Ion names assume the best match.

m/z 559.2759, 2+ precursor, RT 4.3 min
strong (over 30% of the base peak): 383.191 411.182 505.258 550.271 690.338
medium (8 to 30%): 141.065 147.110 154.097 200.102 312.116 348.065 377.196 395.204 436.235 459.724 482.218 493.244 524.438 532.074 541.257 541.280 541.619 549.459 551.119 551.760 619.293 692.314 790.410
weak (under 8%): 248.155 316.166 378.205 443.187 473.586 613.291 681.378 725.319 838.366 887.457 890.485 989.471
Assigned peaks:
ion	m/z
precursor-H2O(2+)	550.27
y6	690.34
y4	505.26
b4-NH3	411.18
b5-NH3	482.22
y5	619.29
y7(2+)	395.20
b3-NH3	312.12
y1	147.11
b2	200.10
y8(2+)	459.72
y3	377.20
b6	613.29
y2	248.16
y9	989.47
Leading candidate: QAEVANQETK (confidence 0.99)
Modified residues: none | Theoretical neutral mass: 1116.5411 Da | Intensity explained: 59% | Cleavages seen: 9 of 9 | Protein's organism: Homo sapiens

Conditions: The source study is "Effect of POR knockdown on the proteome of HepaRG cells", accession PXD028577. Sample organism: Homo sapiens. Experimental condition: strain: HepaRG; material: differentiated HepaRG cells. Proteolysis: trypsin. Acquisition was done on 6550 iFunnel Q-TOF LC/MS.